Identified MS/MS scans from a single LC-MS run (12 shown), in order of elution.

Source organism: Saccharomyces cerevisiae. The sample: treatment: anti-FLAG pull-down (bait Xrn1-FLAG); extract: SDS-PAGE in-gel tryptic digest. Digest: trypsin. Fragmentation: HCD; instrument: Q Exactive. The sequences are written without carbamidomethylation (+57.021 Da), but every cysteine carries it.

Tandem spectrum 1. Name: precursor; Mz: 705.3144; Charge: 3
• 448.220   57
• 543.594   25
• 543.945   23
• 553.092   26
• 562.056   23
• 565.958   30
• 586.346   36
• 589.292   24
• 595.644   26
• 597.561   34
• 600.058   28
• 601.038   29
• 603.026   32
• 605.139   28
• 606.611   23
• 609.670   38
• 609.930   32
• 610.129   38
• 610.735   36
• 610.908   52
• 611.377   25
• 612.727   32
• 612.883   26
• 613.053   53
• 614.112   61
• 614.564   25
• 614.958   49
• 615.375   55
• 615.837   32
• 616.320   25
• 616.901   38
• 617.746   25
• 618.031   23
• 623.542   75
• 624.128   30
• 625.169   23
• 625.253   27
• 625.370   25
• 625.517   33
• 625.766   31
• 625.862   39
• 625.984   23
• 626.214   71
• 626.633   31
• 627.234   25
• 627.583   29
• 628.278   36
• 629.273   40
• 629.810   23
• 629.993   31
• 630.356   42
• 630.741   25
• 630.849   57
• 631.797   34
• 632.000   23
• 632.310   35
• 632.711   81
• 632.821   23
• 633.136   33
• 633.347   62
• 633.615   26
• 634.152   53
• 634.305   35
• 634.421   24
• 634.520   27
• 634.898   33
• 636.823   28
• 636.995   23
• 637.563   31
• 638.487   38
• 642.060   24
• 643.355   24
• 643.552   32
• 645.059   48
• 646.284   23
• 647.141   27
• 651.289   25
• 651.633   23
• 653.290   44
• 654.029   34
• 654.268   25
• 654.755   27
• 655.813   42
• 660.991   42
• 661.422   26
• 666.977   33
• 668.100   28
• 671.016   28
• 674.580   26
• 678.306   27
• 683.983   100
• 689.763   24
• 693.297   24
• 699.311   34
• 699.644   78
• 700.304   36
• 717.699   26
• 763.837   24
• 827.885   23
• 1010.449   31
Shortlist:
- DTNEKNSESVDNKSM(+15.99)GSQK - 90%
Source protein: 5'-3' exoribonuclease 1 (XRN1, P22147)
Neutral mass: 2112.921 Da
Identified fragments:
prec-CH4SO+++ 683.983
prec-H2O+++ M+1 699.644
y8++ 448.220
y6 653.290
prec-H2O+++ 699.311
y9 1010.449
y6-CH4SO 589.292
y14++ 763.837
y15++ 827.885

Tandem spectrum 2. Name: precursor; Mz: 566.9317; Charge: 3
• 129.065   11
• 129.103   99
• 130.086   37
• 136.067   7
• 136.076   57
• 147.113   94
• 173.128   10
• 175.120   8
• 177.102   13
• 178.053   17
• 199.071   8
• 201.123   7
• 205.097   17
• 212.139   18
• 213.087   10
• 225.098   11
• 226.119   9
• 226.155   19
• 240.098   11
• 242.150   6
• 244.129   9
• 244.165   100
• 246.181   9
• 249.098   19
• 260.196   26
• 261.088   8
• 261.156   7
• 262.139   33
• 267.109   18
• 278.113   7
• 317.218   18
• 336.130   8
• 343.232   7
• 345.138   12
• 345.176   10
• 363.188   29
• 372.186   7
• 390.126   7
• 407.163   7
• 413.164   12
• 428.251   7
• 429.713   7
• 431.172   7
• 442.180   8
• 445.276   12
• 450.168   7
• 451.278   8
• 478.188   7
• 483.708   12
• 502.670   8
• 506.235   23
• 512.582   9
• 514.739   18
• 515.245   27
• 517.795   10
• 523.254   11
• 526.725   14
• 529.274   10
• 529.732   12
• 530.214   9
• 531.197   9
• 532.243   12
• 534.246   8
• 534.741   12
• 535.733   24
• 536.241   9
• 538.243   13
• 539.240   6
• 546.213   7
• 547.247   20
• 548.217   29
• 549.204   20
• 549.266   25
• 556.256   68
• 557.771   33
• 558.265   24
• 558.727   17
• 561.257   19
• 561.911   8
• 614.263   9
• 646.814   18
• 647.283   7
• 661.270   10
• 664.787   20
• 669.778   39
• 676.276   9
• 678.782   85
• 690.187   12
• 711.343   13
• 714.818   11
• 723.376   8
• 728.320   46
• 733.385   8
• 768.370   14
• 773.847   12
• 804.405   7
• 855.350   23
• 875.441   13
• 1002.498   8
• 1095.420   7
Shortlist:
- YNEHRHESSSEVPK - 99%
Source protein: Threonine dehydratase, mitochondrial (ILV1, P00927)
Neutral mass: 1697.773 Da
Identified fragments:
y2 244.165
y1-H2O 129.103
y1 147.113
b11++ 678.782
imm(Y) 136.076
b12++ 728.320
b11-H2O++ 669.778
y1-NH3 130.086
prec-NH3+++ 561.257
y2-H2O 226.155
y11++ 646.814
y13++ 768.370
y12++ 711.343
b7++ 483.708
y13+++ 512.582
b10++ 614.263
y7 733.385
b2-NH3 261.088
y3 343.232
b3 407.163
b2 278.113
b3-NH3 390.126

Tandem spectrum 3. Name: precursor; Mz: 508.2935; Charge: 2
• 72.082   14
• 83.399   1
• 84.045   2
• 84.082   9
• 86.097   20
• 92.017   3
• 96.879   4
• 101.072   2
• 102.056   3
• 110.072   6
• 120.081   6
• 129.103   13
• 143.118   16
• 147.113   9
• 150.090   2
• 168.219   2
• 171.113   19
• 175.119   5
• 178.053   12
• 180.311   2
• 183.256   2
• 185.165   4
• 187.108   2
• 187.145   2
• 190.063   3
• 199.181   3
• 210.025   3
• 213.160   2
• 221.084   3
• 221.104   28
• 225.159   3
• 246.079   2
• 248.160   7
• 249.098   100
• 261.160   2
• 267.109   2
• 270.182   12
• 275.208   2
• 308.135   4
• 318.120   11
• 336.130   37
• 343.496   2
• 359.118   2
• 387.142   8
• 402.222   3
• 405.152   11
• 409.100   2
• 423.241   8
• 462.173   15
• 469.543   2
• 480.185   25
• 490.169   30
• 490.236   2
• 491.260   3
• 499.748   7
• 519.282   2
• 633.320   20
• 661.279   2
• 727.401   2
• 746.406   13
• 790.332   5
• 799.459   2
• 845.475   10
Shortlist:
- AVVLGGDEKK - 99%
Source protein: Ribosome biogenesis protein BMS1 (BMS1, Q08965)
Neutral mass: 1014.572 Da
Identified fragments:
y6 633.320
imm(L/I) 86.097
b2 171.113
a2 143.118
imm(V) 72.082
y7 746.406
y1-H2O 129.103
b3 270.182
y8 845.475
imm(K-NH3) 84.082
y1 147.113
y8++ 423.241
imm(E) 102.056
imm(E-H2O) 84.045
y2 275.208
y4 519.282
internal GGDE 359.118

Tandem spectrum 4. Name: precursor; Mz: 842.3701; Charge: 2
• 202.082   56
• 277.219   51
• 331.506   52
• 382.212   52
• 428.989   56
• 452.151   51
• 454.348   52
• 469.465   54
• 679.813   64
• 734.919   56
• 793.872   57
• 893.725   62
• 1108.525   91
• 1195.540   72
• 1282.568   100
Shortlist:
- NSEASSTDNSLENSTK - 90%
Source protein: Uncharacterized protein YKL075C (YKL075C, P36083)
Neutral mass: 1682.726 Da
Identified fragments:
y12 1282.568
y10 1108.525
y11 1195.540
b2 202.082

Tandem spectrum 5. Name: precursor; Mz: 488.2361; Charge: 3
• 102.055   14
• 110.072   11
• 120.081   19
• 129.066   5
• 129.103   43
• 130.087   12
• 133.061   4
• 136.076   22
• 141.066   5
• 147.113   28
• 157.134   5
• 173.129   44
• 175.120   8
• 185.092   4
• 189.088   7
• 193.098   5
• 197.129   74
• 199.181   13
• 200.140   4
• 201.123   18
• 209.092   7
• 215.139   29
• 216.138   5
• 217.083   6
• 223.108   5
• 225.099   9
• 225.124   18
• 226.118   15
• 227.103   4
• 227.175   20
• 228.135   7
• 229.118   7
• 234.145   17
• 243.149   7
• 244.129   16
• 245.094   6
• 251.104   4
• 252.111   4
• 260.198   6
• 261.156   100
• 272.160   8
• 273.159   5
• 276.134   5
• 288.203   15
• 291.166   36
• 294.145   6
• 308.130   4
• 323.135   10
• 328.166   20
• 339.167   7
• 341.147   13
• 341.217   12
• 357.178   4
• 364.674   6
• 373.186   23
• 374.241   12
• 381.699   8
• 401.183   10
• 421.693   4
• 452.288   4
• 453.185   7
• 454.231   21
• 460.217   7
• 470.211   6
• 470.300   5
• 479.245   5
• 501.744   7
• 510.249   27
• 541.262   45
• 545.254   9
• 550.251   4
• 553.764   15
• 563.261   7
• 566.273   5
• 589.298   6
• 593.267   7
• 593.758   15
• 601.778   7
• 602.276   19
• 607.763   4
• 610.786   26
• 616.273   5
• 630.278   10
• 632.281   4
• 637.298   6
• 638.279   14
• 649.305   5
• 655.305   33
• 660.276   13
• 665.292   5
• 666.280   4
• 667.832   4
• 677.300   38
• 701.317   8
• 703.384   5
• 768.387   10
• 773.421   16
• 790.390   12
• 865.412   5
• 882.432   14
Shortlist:
- ELNSHNINSYGSK - 99%
Source protein: Endonuclease CUE2 (CUE2, P36075)
Neutral mass: 1461.686 Da
Identified fragments:
y5 541.262
y1-H2O 129.103
b6-H2O 677.300
y3 291.166
y6 655.305
a2 215.139
y1 147.113
y9++ 510.249
y11++ 610.786
imm(Y) 136.076
y4 454.231
y11-NH3++ 602.276
b2-H2O 225.124
y2 234.145
y10++ 553.764
y6-NH3 638.279
a1 102.055
y8 882.432
b7-H2O 790.390
y1-NH3 130.087
imm(H) 110.072
y7 768.387
y10-NH3++ 545.254
y11-H2O++ 601.778
b3-H2O 339.167
b5-H2O 563.261
internal NSHN 453.185
y6-H2O 637.298
y8-NH3 865.412
y3-H2O 273.159
b3 357.178

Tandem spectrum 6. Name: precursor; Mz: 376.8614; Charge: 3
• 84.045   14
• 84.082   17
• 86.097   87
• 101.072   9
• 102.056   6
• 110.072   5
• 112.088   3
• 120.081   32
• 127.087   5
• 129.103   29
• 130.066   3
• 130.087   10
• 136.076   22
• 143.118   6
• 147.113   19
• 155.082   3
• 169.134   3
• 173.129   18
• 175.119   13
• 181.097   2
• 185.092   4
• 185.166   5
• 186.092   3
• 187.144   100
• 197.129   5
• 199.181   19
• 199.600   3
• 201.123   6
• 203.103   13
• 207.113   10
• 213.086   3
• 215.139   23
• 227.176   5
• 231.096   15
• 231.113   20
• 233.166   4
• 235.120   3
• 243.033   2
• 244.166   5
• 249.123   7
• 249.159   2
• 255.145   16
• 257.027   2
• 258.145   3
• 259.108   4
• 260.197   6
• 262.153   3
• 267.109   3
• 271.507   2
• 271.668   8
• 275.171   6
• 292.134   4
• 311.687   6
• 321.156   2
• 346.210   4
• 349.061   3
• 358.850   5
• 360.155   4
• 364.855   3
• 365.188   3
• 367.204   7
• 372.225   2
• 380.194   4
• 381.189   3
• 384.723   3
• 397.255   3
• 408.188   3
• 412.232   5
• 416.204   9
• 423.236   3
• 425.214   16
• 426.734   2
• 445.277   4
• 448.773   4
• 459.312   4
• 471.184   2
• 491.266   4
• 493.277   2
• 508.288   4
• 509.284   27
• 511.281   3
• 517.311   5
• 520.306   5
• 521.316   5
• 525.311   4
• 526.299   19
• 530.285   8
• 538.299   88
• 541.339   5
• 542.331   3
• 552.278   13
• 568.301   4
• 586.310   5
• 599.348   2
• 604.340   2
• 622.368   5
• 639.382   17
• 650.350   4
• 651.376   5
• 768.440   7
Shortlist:
- EFTEIPHAGK - 99%
Source protein: Ribosome biogenesis protein NOP53 (NOP53, Q12080)
Neutral mass: 1127.562 Da
Identified fragments:
imm(L/I) 86.097
imm(F) 120.081
y1-H2O 129.103
y5 509.284
y1 147.113
imm(K-NH3) 84.082
y5++ 255.145
imm(E-H2O) 84.045
y1-NH3 130.087
y7-H2O++ 367.204
a2 249.123
y3 275.171
y6++ 311.687
a1 102.056
y6 622.368
y4 412.232
imm(H) 110.072
b2-H2O 259.108
y9-H2O++ 491.266
b3-H2O 360.155
y3-NH3 258.145
y8++ 426.734

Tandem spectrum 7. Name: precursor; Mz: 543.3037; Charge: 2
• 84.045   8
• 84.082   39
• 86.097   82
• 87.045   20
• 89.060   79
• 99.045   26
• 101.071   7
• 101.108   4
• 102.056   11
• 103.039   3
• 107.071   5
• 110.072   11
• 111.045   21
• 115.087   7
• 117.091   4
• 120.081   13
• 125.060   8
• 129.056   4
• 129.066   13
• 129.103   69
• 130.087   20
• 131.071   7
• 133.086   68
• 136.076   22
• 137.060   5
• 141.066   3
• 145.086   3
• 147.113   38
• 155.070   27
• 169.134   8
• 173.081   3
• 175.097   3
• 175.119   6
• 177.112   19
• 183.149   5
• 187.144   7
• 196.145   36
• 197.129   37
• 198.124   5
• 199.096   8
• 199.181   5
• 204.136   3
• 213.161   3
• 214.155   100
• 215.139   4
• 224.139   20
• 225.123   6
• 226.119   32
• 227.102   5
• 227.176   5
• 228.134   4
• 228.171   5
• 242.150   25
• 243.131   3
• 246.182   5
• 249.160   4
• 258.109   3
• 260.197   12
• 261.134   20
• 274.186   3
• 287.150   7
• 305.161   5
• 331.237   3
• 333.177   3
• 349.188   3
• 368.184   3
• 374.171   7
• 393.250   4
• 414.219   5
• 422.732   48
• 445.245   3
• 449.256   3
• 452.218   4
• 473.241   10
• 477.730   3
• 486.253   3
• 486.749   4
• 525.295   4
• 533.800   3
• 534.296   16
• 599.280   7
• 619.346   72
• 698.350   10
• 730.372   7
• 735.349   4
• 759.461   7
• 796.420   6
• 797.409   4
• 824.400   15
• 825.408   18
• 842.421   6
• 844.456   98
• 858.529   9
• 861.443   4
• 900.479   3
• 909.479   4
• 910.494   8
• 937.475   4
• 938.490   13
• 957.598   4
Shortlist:
- QIPQPEFVK - 99%
Source protein: ATP-dependent RNA helicase DBP6 (DBP6, P53734)
Neutral mass: 1084.593 Da
Identified fragments:
a2 214.155
y7 844.456
imm(L/I) 86.097
y5 619.346
y1-H2O 129.103
y7++ 422.732
imm(K-NH3) 84.082
y1 147.113
b2 242.150
b2-H2O 224.139
y1-NH3 130.087
prec-H2O++ 534.296
imm(F) 120.081
imm(E) 102.056
internal PQPEFV 698.350
internal PEFV 473.241
imm(E-H2O) 84.045
internal PEF 374.171
a1 101.071
internal PQPEF 599.280
y6-NH3 730.372
b2-NH3 225.123
y2-H2O 228.171
y2 246.182
y7-NH3++ 414.219
y3 393.250
imm(K) 101.108
internal PQPE 452.218
b4-H2O 449.256

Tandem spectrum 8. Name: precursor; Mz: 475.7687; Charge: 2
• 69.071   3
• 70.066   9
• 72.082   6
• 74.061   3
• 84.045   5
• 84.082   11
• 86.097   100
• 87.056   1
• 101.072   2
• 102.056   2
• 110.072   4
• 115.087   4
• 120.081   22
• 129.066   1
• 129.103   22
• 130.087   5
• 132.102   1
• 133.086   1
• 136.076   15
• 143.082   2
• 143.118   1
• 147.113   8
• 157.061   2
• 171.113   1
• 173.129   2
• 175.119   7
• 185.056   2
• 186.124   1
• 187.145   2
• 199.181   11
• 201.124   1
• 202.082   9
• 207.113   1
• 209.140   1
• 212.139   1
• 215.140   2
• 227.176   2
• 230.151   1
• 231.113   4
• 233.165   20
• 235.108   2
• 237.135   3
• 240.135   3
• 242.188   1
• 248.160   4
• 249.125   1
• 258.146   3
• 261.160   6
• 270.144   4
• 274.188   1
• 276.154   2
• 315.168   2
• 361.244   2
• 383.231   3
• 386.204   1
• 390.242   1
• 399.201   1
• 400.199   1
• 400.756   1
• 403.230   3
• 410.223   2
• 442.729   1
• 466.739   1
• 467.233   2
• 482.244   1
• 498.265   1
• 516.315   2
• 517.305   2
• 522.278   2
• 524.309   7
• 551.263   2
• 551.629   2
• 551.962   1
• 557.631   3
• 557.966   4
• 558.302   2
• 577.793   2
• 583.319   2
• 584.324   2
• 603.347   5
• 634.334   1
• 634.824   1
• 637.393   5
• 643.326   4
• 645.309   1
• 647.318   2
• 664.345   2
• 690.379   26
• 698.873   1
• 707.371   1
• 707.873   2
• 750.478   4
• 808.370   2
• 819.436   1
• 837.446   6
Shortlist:
- IFSSIIDR - 99%
Source protein: Nonsense-mediated mRNA decay protein 5 (NMD5, P46970)
Neutral mass: 949.523 Da
Identified fragments:
imm(L/I) 86.097
y6 690.379
imm(F) 120.081
a2 233.165
internal II-CO 199.181
y1 175.119
y7 837.446
b2 261.160
y5 603.347
y3 403.230
internal II 227.176
internal SI-CO 173.129
y4 516.315
y7-H2O++ 410.223
internal FS 235.108
internal SI 201.124
y7-H2O 819.436
internal FS-CO 207.113
y3-NH3 386.204

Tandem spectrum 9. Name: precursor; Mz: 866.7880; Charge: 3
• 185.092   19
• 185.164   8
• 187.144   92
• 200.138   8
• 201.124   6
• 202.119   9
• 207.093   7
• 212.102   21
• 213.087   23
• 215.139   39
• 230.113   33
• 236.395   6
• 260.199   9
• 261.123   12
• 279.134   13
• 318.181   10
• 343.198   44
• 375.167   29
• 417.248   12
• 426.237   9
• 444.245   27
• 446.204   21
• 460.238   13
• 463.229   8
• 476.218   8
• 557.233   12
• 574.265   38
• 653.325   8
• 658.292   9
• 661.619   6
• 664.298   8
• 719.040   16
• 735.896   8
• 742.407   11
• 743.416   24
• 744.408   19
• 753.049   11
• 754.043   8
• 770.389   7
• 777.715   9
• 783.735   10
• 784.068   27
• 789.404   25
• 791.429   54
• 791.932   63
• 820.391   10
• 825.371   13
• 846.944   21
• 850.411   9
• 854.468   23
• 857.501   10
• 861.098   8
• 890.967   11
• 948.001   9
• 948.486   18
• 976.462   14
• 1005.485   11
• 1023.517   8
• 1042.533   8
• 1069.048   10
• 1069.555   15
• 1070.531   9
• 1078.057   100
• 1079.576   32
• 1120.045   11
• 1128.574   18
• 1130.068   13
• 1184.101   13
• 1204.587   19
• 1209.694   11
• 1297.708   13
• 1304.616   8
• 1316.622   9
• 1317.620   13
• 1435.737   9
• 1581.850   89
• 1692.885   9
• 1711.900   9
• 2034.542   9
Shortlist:
- TLQTPYNAQPTSSLEIHTEQVIK - 90%
Source protein: EH domain-containing and endocytosis protein 1 (EDE1, P34216)
Neutral mass: 2597.342 Da
Identified fragments:
y19++ 1078.057
a2 187.144
y14 1581.850
y14++ M+1 791.932
y14++ 791.429
b3 343.198
b2 215.139
internal PYNAQ 574.265
internal QT 230.113
y9-NH3 1079.576
internal PYN 375.167
b4 444.245
y7 854.468
internal QT-H2O 212.102
internal PYNA 446.204
y15-NH3++ 846.944
y20++ 1128.574
y19-NH3++ 1069.555
y21-NH3++ 1184.101
internal PY 261.123
y10 1209.694
y16++ 890.967
y19-H2O++ 1069.048
y17++ 948.001
internal QT-CO 202.119
y2 260.199
b4-H2O 426.237
y15-NH3 1692.885
internal TPYN 476.218
internal SL 201.124

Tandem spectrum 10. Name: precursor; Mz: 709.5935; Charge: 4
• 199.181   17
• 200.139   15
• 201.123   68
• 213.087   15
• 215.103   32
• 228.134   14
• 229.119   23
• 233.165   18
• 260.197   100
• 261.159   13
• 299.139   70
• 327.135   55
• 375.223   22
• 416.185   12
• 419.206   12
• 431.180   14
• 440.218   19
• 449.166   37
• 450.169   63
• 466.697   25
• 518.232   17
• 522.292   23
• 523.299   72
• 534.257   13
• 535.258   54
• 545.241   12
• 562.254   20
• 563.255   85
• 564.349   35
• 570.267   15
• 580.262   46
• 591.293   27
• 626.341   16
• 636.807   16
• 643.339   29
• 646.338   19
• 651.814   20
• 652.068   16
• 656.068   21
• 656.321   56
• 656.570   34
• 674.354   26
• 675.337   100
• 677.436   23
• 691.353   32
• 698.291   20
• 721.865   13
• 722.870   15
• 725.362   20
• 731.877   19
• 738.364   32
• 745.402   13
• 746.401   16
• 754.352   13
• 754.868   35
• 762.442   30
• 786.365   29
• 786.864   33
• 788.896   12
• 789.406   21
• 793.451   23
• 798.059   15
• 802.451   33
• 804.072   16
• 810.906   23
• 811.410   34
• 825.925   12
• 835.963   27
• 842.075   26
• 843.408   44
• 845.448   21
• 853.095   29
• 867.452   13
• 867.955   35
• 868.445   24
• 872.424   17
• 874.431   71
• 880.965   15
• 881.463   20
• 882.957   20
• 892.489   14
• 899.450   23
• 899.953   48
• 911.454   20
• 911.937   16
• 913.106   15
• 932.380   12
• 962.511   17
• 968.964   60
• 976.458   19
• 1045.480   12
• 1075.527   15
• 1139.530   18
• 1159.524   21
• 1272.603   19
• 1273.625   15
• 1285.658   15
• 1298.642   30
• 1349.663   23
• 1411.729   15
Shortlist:
- VDPDQYGHYALNLPIYTHFTAPM(+15.99)R - 99%
Source protein: Protein SSD1 (SSD1, P24276)
Neutral mass: 2834.345 Da
Identified fragments:
y11++ 675.337
y22+++ 874.431
y22++++ M+1 656.321
y22++++ M+2 656.570
y6 738.364
b2 215.103
y11-CH4SO++ 643.339
y5 591.293
y21+++ 842.075
y11 1349.663
y22++++ 656.068
y14++ 845.448
y15++ M+1 881.463
y8 976.458
y12++ 731.877
y9 1139.530
y15++ 880.965
y12-H2O++ 722.870
y9-CH4SO 1075.527
y9++ 570.267
y3 419.206
y13++ 788.896

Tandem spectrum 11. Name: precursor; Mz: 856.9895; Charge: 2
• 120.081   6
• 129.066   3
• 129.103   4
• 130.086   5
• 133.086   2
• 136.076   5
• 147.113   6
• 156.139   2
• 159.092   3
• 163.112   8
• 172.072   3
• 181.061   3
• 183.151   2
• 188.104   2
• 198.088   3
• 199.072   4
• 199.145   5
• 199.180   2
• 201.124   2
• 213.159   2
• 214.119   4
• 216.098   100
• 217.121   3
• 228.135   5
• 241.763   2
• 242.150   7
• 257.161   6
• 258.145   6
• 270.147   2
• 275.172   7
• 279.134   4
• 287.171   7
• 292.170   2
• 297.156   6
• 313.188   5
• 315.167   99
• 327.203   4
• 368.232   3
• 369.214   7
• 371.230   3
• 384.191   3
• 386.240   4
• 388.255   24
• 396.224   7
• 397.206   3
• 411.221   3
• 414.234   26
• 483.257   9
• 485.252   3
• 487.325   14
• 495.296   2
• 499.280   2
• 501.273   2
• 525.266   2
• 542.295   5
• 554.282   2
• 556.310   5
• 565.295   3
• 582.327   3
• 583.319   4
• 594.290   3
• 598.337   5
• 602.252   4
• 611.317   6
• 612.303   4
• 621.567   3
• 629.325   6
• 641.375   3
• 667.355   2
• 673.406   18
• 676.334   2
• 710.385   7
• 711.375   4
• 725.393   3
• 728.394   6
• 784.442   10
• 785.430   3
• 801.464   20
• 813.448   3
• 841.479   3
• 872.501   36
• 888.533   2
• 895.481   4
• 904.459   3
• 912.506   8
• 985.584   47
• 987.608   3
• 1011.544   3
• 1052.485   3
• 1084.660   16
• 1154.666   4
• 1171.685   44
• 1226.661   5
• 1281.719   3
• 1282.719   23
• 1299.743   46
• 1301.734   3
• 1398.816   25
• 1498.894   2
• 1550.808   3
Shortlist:
- TNVVQSVLAQWVLQK - 99%
Source protein: Phosphatidylinositol-3-phosphatase SAC1 (SAC1, P32368)
Neutral mass: 1711.964 Da
Identified fragments:
b2 216.098
b3 315.167
y8 985.584
y11 1299.743
y10 1171.685
y7 872.501
b4 414.234
y12 1398.816
y3 388.255
y11-NH3 1282.719
y6 801.464
y5 673.406
y9 1084.660
y4 487.325
y6-NH3 784.442
internal LQ 242.150
a3 287.171
b7-H2O 710.385
b4-H2O 396.224
y2 275.172
y2-NH3 258.145
y1 147.113
b6 629.325
b3-H2O 297.156
b6-H2O 611.317
y2-H2O 257.161
b7 728.394
b5 542.295
b11 1226.661
internal NVV 313.188
internal VV 199.145
y1-NH3 130.086
internal VQ 228.135
b6-NH3 612.303
a4 386.240
y10-NH3 1154.666
internal VVQ 327.203
internal NV 214.119
y1-H2O 129.103
b2-NH3 199.072
b7-NH3 711.375
internal AQWV 485.252
b8 841.479
b4-NH3 397.206
imm(W) 159.092
b2-H2O 198.088
y3-NH3 371.230
y11-H2O++ 641.375
internal VL 213.159
a2 188.104
b5-NH3 525.266

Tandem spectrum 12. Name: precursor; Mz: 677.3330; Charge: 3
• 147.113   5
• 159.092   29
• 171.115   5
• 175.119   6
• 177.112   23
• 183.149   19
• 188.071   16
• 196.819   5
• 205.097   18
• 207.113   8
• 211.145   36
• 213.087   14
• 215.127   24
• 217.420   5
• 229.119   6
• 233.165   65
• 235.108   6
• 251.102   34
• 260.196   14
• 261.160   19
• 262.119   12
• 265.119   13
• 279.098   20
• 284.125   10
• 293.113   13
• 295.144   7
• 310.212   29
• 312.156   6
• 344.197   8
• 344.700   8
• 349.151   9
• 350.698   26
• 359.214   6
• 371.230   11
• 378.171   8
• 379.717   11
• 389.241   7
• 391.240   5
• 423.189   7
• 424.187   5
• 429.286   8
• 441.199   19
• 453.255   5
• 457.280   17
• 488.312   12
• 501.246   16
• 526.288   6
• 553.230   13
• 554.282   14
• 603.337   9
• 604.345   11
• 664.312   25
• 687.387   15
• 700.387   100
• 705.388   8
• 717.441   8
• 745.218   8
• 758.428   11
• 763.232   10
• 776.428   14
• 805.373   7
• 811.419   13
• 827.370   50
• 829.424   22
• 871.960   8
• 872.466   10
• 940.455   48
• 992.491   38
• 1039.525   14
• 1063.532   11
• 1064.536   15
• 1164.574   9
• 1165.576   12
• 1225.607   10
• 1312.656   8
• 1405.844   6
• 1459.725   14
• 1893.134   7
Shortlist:
- DYVEGLQWVLYYYYR - 90%
Source protein: 5'-3' exoribonuclease 1 (XRN1, P22147)
Neutral mass: 2028.977 Da
Identified fragments:
y5 827.370
y6 940.455
a2 251.102
imm(W) 159.092
y4 664.312
b2 279.098
y3 501.246
y7 1039.525
y8 1225.607
b3 378.171
b7 805.373
y1 175.119
Probable co-eluting peptide: FLPLVFFTAYEPDVELK (3+), giving y1 147.113, y2 260.196, b2 261.160, y3 389.241, y4 488.312, y5 603.337, y6 700.387, y8 992.491, y9 1063.532, y10 1164.574